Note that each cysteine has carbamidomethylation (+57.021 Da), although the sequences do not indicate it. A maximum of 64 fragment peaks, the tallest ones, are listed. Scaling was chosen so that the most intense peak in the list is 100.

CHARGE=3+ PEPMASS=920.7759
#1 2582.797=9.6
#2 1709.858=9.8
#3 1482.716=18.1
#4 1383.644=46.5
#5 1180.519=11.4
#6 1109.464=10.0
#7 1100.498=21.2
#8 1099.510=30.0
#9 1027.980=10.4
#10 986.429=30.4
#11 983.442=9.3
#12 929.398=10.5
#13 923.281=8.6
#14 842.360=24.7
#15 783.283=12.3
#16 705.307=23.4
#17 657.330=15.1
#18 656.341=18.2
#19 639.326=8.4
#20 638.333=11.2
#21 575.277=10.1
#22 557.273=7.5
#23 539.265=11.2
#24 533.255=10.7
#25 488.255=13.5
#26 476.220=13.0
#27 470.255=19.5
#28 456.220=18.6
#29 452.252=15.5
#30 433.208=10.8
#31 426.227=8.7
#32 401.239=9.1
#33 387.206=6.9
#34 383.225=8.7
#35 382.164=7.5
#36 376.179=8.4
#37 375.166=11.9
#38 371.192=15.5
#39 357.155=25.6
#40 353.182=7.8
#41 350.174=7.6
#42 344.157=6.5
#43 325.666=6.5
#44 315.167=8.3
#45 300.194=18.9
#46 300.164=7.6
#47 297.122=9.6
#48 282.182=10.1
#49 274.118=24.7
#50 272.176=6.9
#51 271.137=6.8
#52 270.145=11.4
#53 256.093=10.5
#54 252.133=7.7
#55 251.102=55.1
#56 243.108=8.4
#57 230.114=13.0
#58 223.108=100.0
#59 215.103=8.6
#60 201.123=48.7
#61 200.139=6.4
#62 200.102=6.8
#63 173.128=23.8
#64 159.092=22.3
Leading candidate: SYVDSAAGATQNLVGNIIGSHGDEAEGK
Reliability: 0.90
Modified residues: none
Calculated mass: 2759.2998 Da
Explained intensity: 40%
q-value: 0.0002
Source protein: CsbD-like domain-containing protein (MMYC01_200597, A0A175WH03)
Observed mass: 2759.306 Da
Order not fixed by the main ion series: S1-Y2, D4-Q11, N12-L13, G15-I17, G22-D23, E24-K28
Ion assignments: 533.255 y5, 705.307 y7, 842.360 y8, 929.398 y9, 986.429 y10, 1099.510 y11, 1383.644 y14, 1482.716 y15, 1709.858 y17, 251.102 b2, 350.174 b3, 315.167 y3-H2O, 344.157 y7-H2O++, 223.108 a2, 200.102 int(AAG), 230.114 int(SAA)

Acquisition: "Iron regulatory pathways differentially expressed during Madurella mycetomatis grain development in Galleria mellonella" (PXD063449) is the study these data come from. The sample material stems from Madurella mycetomatis. The protein sample was treated with trypsin for digestion. Acquisition: HCD on Q Exactive.